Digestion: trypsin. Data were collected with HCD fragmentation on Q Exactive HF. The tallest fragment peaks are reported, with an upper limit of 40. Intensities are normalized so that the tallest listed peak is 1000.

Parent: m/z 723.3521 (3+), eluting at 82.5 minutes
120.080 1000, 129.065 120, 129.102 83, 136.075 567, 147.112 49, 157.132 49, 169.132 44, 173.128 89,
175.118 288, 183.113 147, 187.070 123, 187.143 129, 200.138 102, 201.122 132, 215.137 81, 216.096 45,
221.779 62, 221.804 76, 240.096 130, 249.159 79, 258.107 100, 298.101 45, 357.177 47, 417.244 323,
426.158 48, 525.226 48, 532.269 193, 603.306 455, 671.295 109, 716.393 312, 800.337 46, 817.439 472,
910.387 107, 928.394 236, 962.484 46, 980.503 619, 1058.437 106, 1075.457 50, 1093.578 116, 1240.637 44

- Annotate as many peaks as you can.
  y1 = 175.12, y3 = 417.24, y4 = 532.27, y5 = 603.31, y6 = 716.39, y7 = 817.44, y8 = 980.50, y9 = 1093.58, y10 = 1240.64, b3 = 357.18, b6 = 671.30, b7 = 800.34, b8 = 928.39, b9 = 1075.46, y8-18 = 962.48, b5-17 = 525.23, b8-18 = 910.39, b9-17 = 1058.44, a2 = 200.14, internal GE = 187.07, internal TL-28 = 187.14, internal TL = 215.14, internal EQ-18 = 240.10, internal EQ = 258.11, imm(F) = 120.08, imm(Y) = 136.08

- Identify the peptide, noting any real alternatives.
  1. QVEQGEEQFLYTLADLER: high, 95%

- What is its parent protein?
  Glucocorticoid modulatory element-binding protein 1 (Gmeb1, Q9JL60), residues 317 to 334.